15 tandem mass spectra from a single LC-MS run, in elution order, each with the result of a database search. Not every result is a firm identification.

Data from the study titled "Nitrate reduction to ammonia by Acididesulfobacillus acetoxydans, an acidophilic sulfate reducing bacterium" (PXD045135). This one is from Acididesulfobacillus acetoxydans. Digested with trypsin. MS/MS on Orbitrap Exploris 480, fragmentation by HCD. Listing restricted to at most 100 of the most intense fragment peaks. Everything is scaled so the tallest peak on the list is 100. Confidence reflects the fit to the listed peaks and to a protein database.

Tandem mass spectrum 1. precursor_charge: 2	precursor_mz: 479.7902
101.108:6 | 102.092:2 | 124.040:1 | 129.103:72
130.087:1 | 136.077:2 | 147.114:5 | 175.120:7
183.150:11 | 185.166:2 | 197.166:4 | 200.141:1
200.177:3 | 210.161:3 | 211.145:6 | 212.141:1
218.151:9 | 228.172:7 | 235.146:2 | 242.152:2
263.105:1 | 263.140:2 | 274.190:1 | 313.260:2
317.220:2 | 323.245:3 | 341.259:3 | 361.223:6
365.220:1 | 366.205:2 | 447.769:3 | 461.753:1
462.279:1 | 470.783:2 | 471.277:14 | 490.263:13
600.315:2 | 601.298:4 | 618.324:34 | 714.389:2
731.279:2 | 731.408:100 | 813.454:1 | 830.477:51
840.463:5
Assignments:
731.408 → y6
830.477 → y7
618.324 → y5
471.277 → precursor-NH3++
490.263 → y4
228.172 → b2
175.120 → y1
101.108 → a1
361.223 → y3
211.145 → b2-NH3
601.298 → y5-NH3
341.259 → b3
210.161 → b2-H2O
323.245 → b3-H2O
200.177 → a2
313.260 → a3
714.389 → y6-NH3
242.152 → internal-IQ
470.783 → precursor-H2O++
366.205 → y6++
600.315 → y5-H2O
813.454 → y7-NH3
274.190 → y2
Possible sequences:
  KVIQESVR [near certain]
Source protein: UPF0701 protein YloC (DEACI_0135, A0A8S0Y4B4)
Taxon: Acididesulfobacillus acetoxydans
Observed mass: 957.566 Da

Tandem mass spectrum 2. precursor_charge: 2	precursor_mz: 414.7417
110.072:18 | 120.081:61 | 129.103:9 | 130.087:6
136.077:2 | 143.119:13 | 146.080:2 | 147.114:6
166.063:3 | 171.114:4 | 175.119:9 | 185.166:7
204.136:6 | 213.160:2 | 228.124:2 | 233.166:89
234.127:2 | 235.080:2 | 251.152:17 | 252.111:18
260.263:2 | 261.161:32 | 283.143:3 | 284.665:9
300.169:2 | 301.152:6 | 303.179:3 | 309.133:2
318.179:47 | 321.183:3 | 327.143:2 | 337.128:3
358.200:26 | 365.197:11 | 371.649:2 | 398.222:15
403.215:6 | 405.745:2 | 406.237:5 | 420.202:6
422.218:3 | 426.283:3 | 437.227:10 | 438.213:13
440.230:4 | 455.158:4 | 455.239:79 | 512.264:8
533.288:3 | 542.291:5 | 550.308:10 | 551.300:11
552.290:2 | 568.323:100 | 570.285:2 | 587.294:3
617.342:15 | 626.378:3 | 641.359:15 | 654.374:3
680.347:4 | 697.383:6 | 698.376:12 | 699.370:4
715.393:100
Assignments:
715.393 → y6
568.323 → y5
233.166 → a2
455.239 → y4
120.081 → imm. F
318.179 → y3
261.161 → b2
358.200 → y6++
252.111 → internal-HN
110.072 → imm. H
251.152 → internal-IH
398.222 → internal-FIH
438.213 → y4-NH3
551.300 → y5-NH3
365.197 → internal-IHN
437.227 → y4-H2O
129.103 → y1-H2O
284.665 → y5++
512.264 → internal-FIHN
147.114 → y1
130.087 → y1-NH3
301.152 → y3-NH3
204.136 → y2
422.218 → internal-IHNG
300.169 → y3-H2O
228.124 → y4++
309.133 → internal-HNG
Possible sequences:
  IFIHNGK [near certain]
Source protein: Amidohydrolase (DEACI_0623, A0A8S0WMQ7)
Taxon: Acididesulfobacillus acetoxydans
Observed mass: 827.469 Da

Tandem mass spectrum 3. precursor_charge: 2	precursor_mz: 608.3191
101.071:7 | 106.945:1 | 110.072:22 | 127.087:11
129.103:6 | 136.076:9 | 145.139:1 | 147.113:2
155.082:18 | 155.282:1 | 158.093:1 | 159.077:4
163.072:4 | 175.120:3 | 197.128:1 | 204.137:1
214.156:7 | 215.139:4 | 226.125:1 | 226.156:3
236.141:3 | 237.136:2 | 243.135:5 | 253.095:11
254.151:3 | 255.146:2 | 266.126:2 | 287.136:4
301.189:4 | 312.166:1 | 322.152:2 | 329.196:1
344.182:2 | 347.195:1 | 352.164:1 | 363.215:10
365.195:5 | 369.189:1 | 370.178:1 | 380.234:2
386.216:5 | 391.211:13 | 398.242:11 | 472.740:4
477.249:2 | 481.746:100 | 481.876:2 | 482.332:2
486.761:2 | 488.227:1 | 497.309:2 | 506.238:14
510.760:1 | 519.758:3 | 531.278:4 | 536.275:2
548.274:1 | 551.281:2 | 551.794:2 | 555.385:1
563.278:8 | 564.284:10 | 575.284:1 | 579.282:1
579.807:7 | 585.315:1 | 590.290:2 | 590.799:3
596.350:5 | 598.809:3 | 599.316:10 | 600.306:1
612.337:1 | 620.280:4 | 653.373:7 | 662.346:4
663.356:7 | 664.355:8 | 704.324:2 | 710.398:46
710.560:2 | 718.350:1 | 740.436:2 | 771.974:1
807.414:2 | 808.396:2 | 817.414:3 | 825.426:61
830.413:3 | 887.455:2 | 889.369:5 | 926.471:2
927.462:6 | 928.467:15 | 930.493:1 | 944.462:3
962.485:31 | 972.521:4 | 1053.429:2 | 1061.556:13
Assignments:
481.746 → y10++
825.426 → y9
710.398 → y8
962.485 → y10
110.072 → imm. H
155.082 → b2
506.238 → b5
1061.556 → y11
391.211 → b4
127.087 → a2
253.095 → internal-HD
599.316 → precursor-H2O++
363.215 → a4
579.807 → y12++
653.373 → y7
386.216 → y4
596.350 → y6
472.740 → b11++
531.278 → y11++
620.280 → b7
175.120 → y1
944.462 → b11
226.156 → a3
236.141 → b3-H2O
830.413 → b9
254.151 → b3
255.146 → y2-NH3
807.414 → y9-H2O
808.396 → y9-NH3
237.136 → internal-VH
352.164 → internal-VHD
369.189 → y4-NH3
312.166 → y3-NH3
488.227 → b5-H2O
197.128 → internal-PV
329.196 → y3
158.093 → y1-NH3
Possible sequences:
  GPVHDGGPLGGPR [near certain]
Source protein: Penicillin binding protein transpeptidase domain (DEACI_2550, A0A8S0X5R9)
Taxon: Acididesulfobacillus acetoxydans
Observed mass: 1214.624 Da
Probable second peptide in the scan: LETMKDVPPGK, 2+, precursor 607.83. Ions: y1 147.113, y2 204.137, b2 243.135, y3 301.189, b3 344.182, y4 398.242, y5 497.309, y6 612.337, b6 718.350, y7 740.436, b7 817.414, y9 972.521

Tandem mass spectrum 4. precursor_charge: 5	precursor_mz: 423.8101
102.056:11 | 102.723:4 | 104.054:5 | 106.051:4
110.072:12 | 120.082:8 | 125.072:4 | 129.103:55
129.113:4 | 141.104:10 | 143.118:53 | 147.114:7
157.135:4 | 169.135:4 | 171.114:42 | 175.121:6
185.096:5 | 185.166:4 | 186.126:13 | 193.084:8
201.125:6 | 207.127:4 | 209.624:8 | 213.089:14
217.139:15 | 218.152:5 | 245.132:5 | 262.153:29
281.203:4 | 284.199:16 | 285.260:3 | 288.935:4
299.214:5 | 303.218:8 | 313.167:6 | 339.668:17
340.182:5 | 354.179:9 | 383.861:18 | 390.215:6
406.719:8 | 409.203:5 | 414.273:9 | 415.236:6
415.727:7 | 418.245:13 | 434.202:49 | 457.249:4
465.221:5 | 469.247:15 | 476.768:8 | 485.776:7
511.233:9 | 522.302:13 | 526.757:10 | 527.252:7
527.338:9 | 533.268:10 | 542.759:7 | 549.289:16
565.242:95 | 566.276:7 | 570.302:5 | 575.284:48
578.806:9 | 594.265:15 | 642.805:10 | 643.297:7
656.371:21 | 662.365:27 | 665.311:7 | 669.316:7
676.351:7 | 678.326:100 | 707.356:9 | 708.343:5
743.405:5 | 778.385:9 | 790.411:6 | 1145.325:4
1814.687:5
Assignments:
129.103 → y1-H2O
143.118 → a2
575.284 → y9++
171.114 → b2
383.861 → y9+++
469.247 → y7++
418.245 → y3
110.072 → imm. H
102.056 → imm. E
533.268 → y4
526.757 → y8++
778.385 → b8
354.179 → b7++
707.356 → b7
120.082 → imm. F
303.218 → y2
209.624 → y3++
669.316 → y11++
147.114 → y1
566.276 → y9-H2O++
313.167 → y7+++
790.411 → y6
129.113 → imm. R
Possible sequences:
  LGGHVNEASTPDFKEDDRK [near certain]
Source protein: NADH oxidase (DEACI_0915, A0A8S0VW01)
Taxon: Acididesulfobacillus acetoxydans
Observed mass: 2114.014 Da
Probable second peptide in the scan: AVIMGDSR, 2+, precursor 424.72. Ions: y1 175.121, y2 262.153, b3 284.199, y4 434.202, y5 565.242, y6 678.326

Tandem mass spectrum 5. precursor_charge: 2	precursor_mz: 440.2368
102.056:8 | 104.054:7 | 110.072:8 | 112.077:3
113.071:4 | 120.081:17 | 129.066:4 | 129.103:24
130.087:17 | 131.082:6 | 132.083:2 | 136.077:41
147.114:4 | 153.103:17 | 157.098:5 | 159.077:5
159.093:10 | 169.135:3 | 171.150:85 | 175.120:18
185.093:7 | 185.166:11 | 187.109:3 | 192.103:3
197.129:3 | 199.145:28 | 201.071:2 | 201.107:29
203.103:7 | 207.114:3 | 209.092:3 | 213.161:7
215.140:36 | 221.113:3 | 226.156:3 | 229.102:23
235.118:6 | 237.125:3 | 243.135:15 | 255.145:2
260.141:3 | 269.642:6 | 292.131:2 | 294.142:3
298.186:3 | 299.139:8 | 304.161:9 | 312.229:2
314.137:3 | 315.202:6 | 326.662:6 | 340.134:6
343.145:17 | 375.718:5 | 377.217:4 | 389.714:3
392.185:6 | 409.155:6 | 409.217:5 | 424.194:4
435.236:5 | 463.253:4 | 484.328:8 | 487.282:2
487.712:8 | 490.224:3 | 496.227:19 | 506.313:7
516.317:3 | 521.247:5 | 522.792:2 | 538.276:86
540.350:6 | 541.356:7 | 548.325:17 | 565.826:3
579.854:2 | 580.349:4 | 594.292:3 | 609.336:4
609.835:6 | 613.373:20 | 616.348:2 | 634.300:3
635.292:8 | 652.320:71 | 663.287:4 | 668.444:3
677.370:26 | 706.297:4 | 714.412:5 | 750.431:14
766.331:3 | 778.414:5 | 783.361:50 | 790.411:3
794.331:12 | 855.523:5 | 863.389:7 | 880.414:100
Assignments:
677.370 → y5
613.373 → y5-CH4SO
175.120 → y1
548.325 → y4
102.056 → imm. E
484.328 → y4-CH4SO
203.103 → b2
104.054 → imm. M
185.093 → b2-H2O
778.414 → y6
435.236 → y3
314.137 → b3-H2O
389.714 → y6++
Possible sequences:
  TTELM(ox)LR [very likely]
Source protein: Cell shape-determining protein MreB (mreB, A0A8S0W6C3)
Taxon: Acididesulfobacillus acetoxydans
Observed mass: 878.459 Da
Probable second peptide in the scan: VVLEPMNPHER, 3+, precursor 440.90. Ions: b2 199.145, y2 304.161, b3 312.229, y4 538.276, y5 652.320, y6 783.361, y7 880.414

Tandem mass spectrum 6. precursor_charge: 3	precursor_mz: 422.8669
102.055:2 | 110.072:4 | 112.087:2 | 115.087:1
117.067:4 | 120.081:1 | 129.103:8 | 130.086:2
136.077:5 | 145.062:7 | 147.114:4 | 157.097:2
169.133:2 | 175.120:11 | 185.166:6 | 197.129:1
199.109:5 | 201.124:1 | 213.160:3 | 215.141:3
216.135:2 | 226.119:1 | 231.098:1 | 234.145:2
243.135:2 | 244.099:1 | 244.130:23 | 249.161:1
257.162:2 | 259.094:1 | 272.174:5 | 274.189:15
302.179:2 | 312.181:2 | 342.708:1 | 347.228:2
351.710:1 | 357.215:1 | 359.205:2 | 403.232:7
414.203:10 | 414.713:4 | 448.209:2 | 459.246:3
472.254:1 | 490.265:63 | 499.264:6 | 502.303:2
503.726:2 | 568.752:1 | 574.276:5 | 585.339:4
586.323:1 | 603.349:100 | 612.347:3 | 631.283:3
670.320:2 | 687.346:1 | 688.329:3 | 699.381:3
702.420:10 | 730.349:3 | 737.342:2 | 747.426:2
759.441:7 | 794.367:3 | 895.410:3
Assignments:
175.120 → y1
574.276 → y4
136.077 → imm. Y
110.072 → imm. H
794.367 → y6
215.141 → a2
459.246 → y3
895.410 → y7
737.342 → y5
112.087 → imm. R-NH3
102.055 → imm. E
448.209 → y7++
312.181 → y2
503.726 → y8-H2O++
243.135 → b2
120.081 → imm. F
Possible sequences:
  IEETGYDFHR [very likely]
Source protein: Ribonucleoside-diphosphate reductase (DEACI_0682, A0A8S0VVS0)
Taxon: Acididesulfobacillus acetoxydans
Observed mass: 1265.579 Da
Probable second peptide in the scan: SGVLSEVR, 2+, precursor 423.74. Ions: b2 145.062, b3 244.130, y2 274.189, b4 357.215, y3 403.232, y4 490.265, y5 603.349, y6 702.420, y7 759.441

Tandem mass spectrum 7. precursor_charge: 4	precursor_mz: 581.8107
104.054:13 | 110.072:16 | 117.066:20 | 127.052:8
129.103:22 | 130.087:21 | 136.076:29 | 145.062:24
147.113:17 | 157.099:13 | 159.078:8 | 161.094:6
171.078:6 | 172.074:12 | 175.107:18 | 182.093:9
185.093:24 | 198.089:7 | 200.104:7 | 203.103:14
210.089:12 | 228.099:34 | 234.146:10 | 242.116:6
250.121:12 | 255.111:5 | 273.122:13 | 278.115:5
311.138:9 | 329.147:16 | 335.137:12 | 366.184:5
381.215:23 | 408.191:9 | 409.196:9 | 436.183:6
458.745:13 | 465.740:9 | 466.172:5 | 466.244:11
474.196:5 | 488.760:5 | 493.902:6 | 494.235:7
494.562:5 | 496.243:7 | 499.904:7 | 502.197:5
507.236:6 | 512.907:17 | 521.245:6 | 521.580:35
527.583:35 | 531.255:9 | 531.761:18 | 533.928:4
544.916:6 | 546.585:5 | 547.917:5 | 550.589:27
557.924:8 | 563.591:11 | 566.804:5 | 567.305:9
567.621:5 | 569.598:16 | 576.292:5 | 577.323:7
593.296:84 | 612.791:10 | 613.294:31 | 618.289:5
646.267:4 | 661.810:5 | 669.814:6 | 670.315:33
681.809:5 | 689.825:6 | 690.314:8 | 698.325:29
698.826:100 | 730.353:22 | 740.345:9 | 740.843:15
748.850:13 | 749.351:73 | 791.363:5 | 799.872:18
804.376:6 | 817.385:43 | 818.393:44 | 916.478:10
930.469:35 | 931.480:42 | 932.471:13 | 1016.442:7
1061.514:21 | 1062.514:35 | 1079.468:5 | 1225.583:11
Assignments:
136.076 → imm. Y
110.072 → imm. H
458.745 → y9++
916.478 → y9
577.323 → y5
488.760 → b9++
366.184 → y7-NH3++
566.804 → b11++
Possible sequences:
  TLHPHAFTAVGYIPAGNPAHPR [toss-up]
Observed mass: 2323.214 Da
Probable second peptide in the scan: GSTTGNYMLSHPDFSK, 3+, precursor 581.27. Ions: b2 145.062, y1 147.113, y2 234.146, y3 381.215, y4 496.243, y5 593.296, y6 730.353, y7 817.385, y8 930.469, y9 1061.514

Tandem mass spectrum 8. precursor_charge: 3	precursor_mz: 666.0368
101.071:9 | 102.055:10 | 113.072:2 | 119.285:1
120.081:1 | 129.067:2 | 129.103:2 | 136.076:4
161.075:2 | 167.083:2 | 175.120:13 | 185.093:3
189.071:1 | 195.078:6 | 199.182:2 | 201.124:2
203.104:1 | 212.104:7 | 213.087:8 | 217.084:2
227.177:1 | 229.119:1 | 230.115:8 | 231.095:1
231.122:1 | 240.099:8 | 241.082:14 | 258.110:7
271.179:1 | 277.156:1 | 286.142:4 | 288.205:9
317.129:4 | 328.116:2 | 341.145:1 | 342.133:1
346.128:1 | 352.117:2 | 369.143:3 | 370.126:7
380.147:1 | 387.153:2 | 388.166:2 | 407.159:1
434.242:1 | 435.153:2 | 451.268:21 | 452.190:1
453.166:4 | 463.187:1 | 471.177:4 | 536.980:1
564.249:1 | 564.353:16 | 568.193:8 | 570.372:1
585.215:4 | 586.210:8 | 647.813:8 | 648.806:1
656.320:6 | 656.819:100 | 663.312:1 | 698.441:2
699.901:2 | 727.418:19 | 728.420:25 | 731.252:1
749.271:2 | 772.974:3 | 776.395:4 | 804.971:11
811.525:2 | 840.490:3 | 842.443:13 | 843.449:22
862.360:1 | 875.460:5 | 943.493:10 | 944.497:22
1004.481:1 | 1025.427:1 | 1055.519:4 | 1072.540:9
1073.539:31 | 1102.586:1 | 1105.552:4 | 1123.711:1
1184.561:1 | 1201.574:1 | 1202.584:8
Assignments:
804.971 → y15++
101.071 → imm. Q
317.129 → b3
772.974 → y15-CH4SO++
840.490 → y16++
699.901 → y13++
388.166 → b4
811.525 → y7
129.103 → y1-H2O
161.075 → a2
698.441 → y6
570.372 → y5
189.071 → b2
1123.711 → y10
Possible sequences:
  GMQAPLAGM(ox)VNVLQGPIRK [very likely]
Source protein: Large ribosomal subunit protein uL10 (rplJ, A0A8S0WWA0)
Taxon: Acididesulfobacillus acetoxydans
Observed mass: 1995.089 Da
Probable second peptide in the scan: QEETDYLYLR, 2+, precursor 665.32. Ions: y1 175.120, b2 258.110, y2 288.205, b3 387.153, y3 451.268, y4 564.353, y5 727.418, y6 842.443, y7 943.493, y8 1072.540, y9 1201.574

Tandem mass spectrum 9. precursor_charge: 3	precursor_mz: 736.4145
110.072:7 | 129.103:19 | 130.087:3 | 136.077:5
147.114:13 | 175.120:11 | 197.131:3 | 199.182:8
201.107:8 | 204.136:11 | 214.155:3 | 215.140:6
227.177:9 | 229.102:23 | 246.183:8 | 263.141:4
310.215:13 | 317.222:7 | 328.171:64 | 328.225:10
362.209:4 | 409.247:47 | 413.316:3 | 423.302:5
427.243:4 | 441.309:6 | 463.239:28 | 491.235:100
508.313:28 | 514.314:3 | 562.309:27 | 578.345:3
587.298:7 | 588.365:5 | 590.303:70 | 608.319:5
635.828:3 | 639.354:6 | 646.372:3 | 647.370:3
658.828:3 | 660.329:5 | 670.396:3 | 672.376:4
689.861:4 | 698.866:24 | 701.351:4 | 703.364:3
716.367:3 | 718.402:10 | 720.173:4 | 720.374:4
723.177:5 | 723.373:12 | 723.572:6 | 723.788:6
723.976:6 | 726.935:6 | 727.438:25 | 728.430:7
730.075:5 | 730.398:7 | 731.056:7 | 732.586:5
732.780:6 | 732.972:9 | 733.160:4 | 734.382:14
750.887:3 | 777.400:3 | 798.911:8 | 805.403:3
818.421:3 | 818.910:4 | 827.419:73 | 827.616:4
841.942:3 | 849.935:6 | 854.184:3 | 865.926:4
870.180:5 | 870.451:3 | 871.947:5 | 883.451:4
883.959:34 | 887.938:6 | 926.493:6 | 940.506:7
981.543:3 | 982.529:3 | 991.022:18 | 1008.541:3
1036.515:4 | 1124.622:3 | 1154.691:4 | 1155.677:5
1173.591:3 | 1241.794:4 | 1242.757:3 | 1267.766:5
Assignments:
827.419 → y15++
883.959 → y16++
698.866 → y12++
991.022 → y18++
734.382 → y13++
310.215 → b3-H2O
175.120 → y1
328.225 → b3
227.177 → b2
199.182 → a2
798.911 → y14++
730.398 → precursor-H2O+++
940.506 → y17++
441.309 → b4
588.365 → y4
423.302 → b4-H2O
818.910 → y15-NH3++
689.861 → y12-H2O++
818.421 → y15-H2O++
982.529 → y18-NH3++
413.316 → a4
1008.541 → b19-NH3++
Possible sequences:
  ILTLLGEAPPEEGLADREKR [very likely]
Source protein: Amylopullulanase (DEACI_0811, A0A8S0X6R7)
Taxon: Acididesulfobacillus acetoxydans
Observed mass: 2206.222 Da

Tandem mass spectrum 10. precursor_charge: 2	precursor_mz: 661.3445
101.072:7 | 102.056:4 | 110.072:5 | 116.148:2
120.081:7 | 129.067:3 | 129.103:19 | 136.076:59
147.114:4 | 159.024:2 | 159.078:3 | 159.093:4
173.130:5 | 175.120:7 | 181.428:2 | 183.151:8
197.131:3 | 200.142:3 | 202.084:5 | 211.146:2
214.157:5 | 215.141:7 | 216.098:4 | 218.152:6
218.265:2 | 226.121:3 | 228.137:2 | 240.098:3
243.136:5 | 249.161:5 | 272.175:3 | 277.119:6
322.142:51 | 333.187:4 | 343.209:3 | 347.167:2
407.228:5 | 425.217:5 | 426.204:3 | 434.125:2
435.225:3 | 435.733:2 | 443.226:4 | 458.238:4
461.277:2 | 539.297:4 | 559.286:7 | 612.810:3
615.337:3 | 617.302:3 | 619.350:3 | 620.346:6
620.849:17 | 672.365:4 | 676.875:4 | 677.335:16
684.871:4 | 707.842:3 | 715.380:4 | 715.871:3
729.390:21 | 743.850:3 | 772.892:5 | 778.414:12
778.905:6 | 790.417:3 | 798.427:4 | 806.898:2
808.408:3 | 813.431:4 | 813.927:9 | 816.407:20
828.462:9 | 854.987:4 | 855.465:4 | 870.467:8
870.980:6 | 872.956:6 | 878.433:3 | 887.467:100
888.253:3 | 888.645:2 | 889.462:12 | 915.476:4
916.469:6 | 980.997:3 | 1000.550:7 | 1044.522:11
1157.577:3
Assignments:
887.467 → y7
136.076 → imm. Y
322.142 → b3
677.335 → y5
1000.550 → y8
175.120 → y1
120.081 → imm. F
102.056 → imm. E
790.417 → y6
159.078 → b2
435.225 → b4
Possible sequences:
  TGYIPLPEFER [near certain]
Source protein: Glycosyl transferase, family 1 (DEACI_0194, A0A8S0W1M8)
Taxon: Acididesulfobacillus acetoxydans
Observed mass: 1320.674 Da

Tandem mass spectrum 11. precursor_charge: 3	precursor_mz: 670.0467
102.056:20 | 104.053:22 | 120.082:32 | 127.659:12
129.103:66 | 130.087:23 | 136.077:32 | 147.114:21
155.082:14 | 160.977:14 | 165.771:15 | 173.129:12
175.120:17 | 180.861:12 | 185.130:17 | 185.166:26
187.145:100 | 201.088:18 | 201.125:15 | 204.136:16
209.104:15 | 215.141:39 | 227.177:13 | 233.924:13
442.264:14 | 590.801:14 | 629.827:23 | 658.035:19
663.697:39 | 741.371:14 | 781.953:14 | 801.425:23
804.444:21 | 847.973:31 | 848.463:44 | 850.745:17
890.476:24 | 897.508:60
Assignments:
187.145 → a2
129.103 → y1-H2O
897.508 → y16++
215.141 → b2
136.077 → imm. Y
847.973 → y15++
130.087 → y1-NH3
804.444 → y14++
147.114 → y1
102.056 → imm. E
204.136 → y2
Possible sequences:
  TIVSGIALYYRPEELVGK [very likely]
Source protein: Methionine--tRNA ligase (metG, A0A8S0WVU4)
Taxon: Acididesulfobacillus acetoxydans
Observed mass: 2007.118 Da

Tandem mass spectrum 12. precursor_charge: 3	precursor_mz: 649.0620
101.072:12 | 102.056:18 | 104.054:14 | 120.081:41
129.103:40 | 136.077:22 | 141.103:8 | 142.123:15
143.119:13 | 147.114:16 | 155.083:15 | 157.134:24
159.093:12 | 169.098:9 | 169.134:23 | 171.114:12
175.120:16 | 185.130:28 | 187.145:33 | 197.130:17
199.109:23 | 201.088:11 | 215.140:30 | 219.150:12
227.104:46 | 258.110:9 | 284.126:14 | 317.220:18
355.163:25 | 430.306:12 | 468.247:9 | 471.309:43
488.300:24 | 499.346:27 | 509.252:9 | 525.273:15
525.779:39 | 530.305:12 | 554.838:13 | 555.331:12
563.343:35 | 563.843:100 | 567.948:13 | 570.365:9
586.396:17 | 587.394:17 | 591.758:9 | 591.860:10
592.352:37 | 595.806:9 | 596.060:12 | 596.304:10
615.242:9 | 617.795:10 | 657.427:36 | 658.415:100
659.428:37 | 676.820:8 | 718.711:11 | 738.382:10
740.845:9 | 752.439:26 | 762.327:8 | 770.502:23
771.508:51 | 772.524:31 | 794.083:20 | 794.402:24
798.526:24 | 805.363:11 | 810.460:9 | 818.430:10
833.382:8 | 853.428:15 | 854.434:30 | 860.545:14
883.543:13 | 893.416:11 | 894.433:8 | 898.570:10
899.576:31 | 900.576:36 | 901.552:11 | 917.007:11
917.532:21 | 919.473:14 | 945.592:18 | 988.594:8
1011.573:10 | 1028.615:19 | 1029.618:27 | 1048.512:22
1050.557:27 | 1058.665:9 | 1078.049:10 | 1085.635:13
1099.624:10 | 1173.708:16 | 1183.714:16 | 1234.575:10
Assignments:
120.081 → imm. F
129.103 → y1-H2O
917.532 → y8
1028.615 → b10
147.114 → y1
860.545 → b8
1085.635 → y10
570.365 → y5
988.594 → y9
Possible sequences:
  KIHLGPTLPAFLSPNVLK [very likely]
Source protein: Hydroxylamine reductase (hcp, A0A8S0W699)
Taxon: Acididesulfobacillus acetoxydans
Observed mass: 1944.164 Da
Probable second peptide in the scan: IGPEQLAGVIGLK, 2+, precursor 647.90. Ions: b2 171.114, y3 317.220, y4 430.306, b5 525.273, y6 586.396

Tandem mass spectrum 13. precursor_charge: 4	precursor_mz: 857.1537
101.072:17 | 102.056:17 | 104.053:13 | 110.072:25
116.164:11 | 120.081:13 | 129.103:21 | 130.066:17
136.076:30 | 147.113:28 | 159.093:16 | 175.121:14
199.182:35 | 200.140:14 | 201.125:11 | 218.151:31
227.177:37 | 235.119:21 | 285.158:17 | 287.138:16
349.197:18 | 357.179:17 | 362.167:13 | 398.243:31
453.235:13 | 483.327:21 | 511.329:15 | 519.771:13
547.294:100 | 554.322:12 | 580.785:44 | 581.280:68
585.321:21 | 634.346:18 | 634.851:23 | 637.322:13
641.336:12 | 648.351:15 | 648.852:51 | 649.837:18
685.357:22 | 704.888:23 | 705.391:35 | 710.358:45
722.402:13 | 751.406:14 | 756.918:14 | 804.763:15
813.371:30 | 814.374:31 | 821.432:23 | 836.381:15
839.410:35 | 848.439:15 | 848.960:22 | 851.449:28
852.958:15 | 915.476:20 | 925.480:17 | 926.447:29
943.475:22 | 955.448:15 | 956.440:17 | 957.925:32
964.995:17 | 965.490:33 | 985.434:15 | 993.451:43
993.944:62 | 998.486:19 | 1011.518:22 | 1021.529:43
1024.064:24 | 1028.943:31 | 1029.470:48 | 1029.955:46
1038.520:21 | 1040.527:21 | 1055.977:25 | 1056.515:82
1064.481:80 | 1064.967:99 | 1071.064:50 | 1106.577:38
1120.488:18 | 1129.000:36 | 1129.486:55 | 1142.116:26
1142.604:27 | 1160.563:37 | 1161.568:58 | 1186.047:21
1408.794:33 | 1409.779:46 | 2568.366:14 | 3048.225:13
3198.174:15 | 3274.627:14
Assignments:
547.294 → y5
1064.481 → y19++
993.944 → y17++ M+1
710.358 → y6
993.451 → y17++
227.177 → b2
1129.000 → y20++
199.182 → a2
957.925 → y16++
398.243 → b4
1028.943 → y18++
218.151 → y2
136.076 → imm. Y
147.113 → y1
1055.977 → y19-NH3++
110.072 → imm. H
1038.520 → b11-H2O
129.103 → y1-H2O
349.197 → y3
1120.488 → y20-NH3++
285.158 → internal-LNG
357.179 → internal-NLE
925.480 → b10-NH3
102.056 → imm. E
159.093 → imm. W
955.448 → y8
511.329 → b5
836.381 → y13++
200.140 → y2-H2O
104.053 → imm. M
201.125 → y2-NH3
Possible sequences:
  LLNGIGDTASNLEAAAGGEHYEWTNMYPTMAK [very likely]
Source protein: Ferritin- like diiron domain protein (DEACI_0923, A0A8S0WWG6)
Taxon: Acididesulfobacillus acetoxydans
Observed mass: 3424.586 Da
Probable second peptide in the scan: GTQAAVLVDRFHIPHISTGDMFR, 3+, precursor 856.78. Ions: y1 175.121, b3 287.138, y3 453.235, y8 926.447, y10 1160.563

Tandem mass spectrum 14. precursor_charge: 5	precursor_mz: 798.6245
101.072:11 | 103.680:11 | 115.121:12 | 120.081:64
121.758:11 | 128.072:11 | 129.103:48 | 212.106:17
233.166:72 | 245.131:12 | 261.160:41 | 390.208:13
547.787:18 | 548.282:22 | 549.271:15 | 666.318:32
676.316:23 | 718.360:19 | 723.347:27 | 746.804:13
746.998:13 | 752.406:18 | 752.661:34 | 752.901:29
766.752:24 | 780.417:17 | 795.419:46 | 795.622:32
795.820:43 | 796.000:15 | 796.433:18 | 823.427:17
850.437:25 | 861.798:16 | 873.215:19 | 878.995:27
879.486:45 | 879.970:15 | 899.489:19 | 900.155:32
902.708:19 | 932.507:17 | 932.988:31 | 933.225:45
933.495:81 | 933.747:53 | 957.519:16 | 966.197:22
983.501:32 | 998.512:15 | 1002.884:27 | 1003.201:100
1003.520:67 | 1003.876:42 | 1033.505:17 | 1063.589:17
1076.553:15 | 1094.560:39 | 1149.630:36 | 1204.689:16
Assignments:
233.166 → a2
120.081 → imm. F
129.103 → y1-H2O
261.160 → b2
1094.560 → y9
983.501 → b8
666.318 → y5
1002.884 → y26+++
850.437 → y7
899.489 → y23+++
547.787 → y9++
1063.589 → y18++
932.507 → y24+++
1076.553 → y9-H2O
390.208 → y6++
101.072 → imm. Q
Possible sequences:
  FILEHNTQPNVDDKLVAGLKEEIYKPFALFEENK [toss-up]
Observed mass: 3988.086 Da

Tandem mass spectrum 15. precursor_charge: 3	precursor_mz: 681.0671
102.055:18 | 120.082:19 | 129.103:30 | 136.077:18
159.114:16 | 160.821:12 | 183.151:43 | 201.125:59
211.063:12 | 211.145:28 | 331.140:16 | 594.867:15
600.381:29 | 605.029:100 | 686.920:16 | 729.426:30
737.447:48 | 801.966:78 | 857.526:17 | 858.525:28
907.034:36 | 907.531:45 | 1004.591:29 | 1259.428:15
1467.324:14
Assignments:
605.029 → y17+++
801.966 → y15++
201.125 → a2
737.447 → y14++
907.531 → y17++ M+1
183.151 → internal-PL-CO
907.034 → y17++
729.426 → y7
1004.591 → y9
600.381 → y6
211.145 → internal-PL
120.082 → imm. F
102.055 → a1
857.526 → y8
686.920 → y13++
Possible sequences:
  EVPLETALALFKEGVGLVR [near certain]
Source protein: Exodeoxyribonuclease 7 small subunit (xseB, A0A8S0XYB1)
Taxon: Acididesulfobacillus acetoxydans
Observed mass: 2040.179 Da